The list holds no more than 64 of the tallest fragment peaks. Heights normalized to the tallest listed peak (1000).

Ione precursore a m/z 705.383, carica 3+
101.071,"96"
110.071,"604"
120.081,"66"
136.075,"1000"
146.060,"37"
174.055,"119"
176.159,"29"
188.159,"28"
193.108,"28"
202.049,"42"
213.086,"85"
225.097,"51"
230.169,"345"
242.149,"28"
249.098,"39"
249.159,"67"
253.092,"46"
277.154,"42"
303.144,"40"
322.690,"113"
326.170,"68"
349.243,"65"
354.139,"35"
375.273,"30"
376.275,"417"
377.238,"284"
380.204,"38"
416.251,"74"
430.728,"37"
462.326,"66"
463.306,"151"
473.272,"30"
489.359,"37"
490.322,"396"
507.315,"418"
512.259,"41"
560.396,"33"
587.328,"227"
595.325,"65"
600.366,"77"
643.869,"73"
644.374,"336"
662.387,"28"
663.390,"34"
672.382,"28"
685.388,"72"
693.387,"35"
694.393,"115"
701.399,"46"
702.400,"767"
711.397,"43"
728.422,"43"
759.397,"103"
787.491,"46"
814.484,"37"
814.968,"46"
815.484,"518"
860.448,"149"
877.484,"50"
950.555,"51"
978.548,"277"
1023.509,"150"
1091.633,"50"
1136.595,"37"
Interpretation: [TMT6plex]-FIPDIYIYTDHMK[TMT6plex] (99%)
Modified residues: a TMT 6/10/11-plex tag on the N-terminus and a TMT 6/10/11-plex tag on K13; Calculated monoisotopic mass: 2113.1324 Da; Cleavages seen: 11 of 12; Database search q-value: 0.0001; Protein match: RNA 3'-terminal phosphate cyclase-like protein (RCL1, Q9Y2P8); Residues: 219-231; Taxon: Homo sapiens; Precursor neutral mass: 2113.127 Da; Residues whose order the peaks leave open: P3-D4
Fragment assignments:
110.071 imm. H
120.081 imm. F
136.075 imm. Y
213.086 internal PD
225.097 internal DH-CO
230.169 tag ion
249.159 internal IY-CO
253.092 internal DH
277.154 internal IY
322.690 y3 2+
326.170 internal IPD
349.243 a1
354.139 internal TDH
376.275 y1
377.238 b1
380.204 y4 2+
430.728 y5 2+
462.326 a2
490.322 b2
507.315 y2
512.259 y6 2+
644.374 y3
702.400 b4
759.397 y4
787.491 a5
815.484 b5
860.448 y5
950.555 a6
978.548 b6
1023.509 y6
1091.633 b7
1136.595 y7

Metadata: Material from Homo sapiens was analysed. The study asks what the histone methyltransferase KMT9 does in lung cancer cells. A549 lung adenocarcinoma cells were transfected with control siRNA or siRNA against KMT9alpha (4 replicates each), and proteomes were compared by TMT multiplexing alongside RNA-Seq and functional assays. Recorded for this sample: strain: A549; material: cells; time: 3 days after transfection; medium: DMEM with 10% fetal calf serum; mixed conditions: siControl and siKMT9alpha knock-down, 4 replicates each. enzyme=trypsin. Acquisition: HCD on Q Exactive.